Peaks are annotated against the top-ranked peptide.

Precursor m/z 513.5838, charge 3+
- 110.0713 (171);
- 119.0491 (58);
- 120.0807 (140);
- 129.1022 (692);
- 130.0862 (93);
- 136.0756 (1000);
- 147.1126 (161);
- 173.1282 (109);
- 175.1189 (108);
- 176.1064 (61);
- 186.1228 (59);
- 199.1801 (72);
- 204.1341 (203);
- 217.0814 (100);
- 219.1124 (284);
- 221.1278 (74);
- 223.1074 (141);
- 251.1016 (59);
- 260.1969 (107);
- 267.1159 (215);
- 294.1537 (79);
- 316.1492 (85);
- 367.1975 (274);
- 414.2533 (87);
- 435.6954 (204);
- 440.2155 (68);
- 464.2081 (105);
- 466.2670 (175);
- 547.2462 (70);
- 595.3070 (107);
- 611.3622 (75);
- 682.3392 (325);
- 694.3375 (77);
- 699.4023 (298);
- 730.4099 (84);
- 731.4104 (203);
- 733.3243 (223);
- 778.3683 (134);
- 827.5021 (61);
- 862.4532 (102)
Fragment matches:
147.11	y1
204.13	y2
367.20	y3
466.27	y4
595.31	y5
682.34	y6
694.34	b6
129.10	y1-H2O
130.09	y1-NH3
186.12	y2-H2O
464.21	b8-NH3++
316.15	SEV internal
136.08	immonium Y
Hits:
  LKSYN(deam)SYSEVYGK: strong
PTMs: deamidation on N5 | Monoisotopic mass: 1537.7300 Da | Precursor mass error: -0.3 ppm | Share of listed intensity explained: 50% | Bond coverage: 7 of 12 | Neutral mass: 1537.730 Da

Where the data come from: Organism: Maribacter sp. MAR_2009_72. Sample details: strain: MAR_2009_72 (DSM 29384); material: cells; medium: HaHa_100V with 0.3 g/L casamino acids; treatment: galactose; dose: 2 g/L; time: harvest at OD600 0.25. Peptides were produced with trypsin as the protease. Instrument = Q Exactive HF; fragmentation = HCD.